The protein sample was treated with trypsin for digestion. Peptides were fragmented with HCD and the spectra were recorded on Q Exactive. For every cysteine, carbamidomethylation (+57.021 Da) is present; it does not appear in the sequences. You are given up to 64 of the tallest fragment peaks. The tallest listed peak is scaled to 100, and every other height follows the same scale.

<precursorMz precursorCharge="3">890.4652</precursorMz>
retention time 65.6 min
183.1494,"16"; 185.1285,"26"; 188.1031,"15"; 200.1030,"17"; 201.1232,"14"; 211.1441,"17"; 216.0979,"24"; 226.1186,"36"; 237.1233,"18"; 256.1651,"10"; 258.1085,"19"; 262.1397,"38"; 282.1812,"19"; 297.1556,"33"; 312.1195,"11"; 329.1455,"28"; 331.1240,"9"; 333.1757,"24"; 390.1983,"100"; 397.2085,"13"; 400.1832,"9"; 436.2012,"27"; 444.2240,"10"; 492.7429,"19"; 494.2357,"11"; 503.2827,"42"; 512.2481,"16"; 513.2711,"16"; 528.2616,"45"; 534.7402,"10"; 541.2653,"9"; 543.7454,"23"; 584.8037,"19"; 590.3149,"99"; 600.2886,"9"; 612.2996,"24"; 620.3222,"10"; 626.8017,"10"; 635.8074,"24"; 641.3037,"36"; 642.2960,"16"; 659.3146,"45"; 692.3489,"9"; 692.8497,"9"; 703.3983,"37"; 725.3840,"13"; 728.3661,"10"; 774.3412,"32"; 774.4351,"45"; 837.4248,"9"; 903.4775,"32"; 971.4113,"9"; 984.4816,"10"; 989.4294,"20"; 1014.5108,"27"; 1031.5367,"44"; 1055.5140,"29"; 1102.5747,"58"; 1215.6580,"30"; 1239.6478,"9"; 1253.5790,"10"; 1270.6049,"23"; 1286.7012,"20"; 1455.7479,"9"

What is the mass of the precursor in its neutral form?
2668.374 Da; that is (m/z − 1.00728) times 3.

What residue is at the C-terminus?
Lysine, symbol K.

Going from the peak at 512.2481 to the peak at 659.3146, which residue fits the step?
A difference of 147.0665 is observed; it matches phenylalanine (F), residue mass 147.0684.

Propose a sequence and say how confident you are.
NTPQAFSQDPLALALAQEAISIGADK (99%)

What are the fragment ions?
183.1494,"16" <internal PL-CO>; 185.1285,"26" <internal LA>; 188.1031,"15" <a2>; 200.1030,"17" <internal QA>; 201.1232,"14" <internal IS>; 211.1441,"17" <internal PL>; 216.0979,"24" <b2>; 226.1186,"36" <internal PQ>; 237.1233,"18" <unknown>; 256.1651,"10" <internal ALA>; 258.1085,"19" <internal QE>; 262.1397,"38" <y2>; 282.1812,"19" <internal PLA>; 297.1556,"33" <internal PQA>; 312.1195,"11" <unknown>; 329.1455,"28" <internal AQE>; 331.1240,"9" <internal SQD>; 333.1757,"24" <y3>; 390.1983,"100" <y4>; 397.2085,"13" <internal DPLA>; 400.1832,"9" <internal AQEA>; 436.2012,"27" <unknown>; 444.2240,"10" <internal PQAF>; 492.7429,"19" <unknown>; 494.2357,"11" <b5-H2O>; 503.2827,"42" <y5>; 512.2481,"16" <b5>; 513.2711,"16" <unknown>; 528.2616,"45" <unknown>; 534.7402,"10" <unknown>; 541.2653,"9" <unknown>; 543.7454,"23" <unknown>; 584.8037,"19" <unknown>; 590.3149,"99" <y6>; 600.2886,"9" <unknown>; 612.2996,"24" <unknown>; 620.3222,"10" <unknown>; 626.8017,"10" <unknown>; 635.8074,"24" <unknown>; 641.3037,"36" <b6-H2O>; 642.2960,"16" <unknown>; 659.3146,"45" <b6>; 692.3489,"9" <unknown>; 692.8497,"9" <unknown>; 703.3983,"37" <y7>; 725.3840,"13" <unknown>; 728.3661,"10" <unknown>; 774.3412,"32" <unknown>; 774.4351,"45" <y8>; 837.4248,"9" <unknown>; 903.4775,"32" <y9>; 971.4113,"9" <unknown>; 984.4816,"10" <unknown>; 989.4294,"20" <b9>; 1014.5108,"27" <y10-NH3>; 1031.5367,"44" <y10>; 1055.5140,"29" <unknown>; 1102.5747,"58" <y11>; 1215.6580,"30" <y12>; 1239.6478,"9" <unknown>; 1253.5790,"10" <b12-NH3>; 1270.6049,"23" <b12>; 1286.7012,"20" <y13>; 1455.7479,"9" <unknown>